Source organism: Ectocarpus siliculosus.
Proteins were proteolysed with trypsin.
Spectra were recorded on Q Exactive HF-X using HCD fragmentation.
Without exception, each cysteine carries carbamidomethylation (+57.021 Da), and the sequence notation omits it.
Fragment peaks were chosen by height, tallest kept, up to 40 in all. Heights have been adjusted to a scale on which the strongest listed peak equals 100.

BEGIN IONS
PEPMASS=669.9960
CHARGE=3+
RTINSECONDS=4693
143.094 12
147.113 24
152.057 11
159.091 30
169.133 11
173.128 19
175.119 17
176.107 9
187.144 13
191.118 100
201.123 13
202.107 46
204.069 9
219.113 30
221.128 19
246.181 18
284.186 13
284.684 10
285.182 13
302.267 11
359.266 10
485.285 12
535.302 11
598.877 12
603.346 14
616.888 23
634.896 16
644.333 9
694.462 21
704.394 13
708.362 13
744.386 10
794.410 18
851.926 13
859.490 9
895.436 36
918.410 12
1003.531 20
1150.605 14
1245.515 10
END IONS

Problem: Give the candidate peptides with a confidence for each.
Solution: AFSDTAAGHFGSGWAWLVK
Confidence: near certain, 99%

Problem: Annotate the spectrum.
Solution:
147.113 y1
246.181 y2
359.266 y3
859.490 y7
1003.531 y9
1150.605 y10
644.333 y11^2
708.362 y13^2
794.410 y15^2
851.926 y16^2
895.436 y17^2
219.113 b2
191.118 a2
159.091 W immonium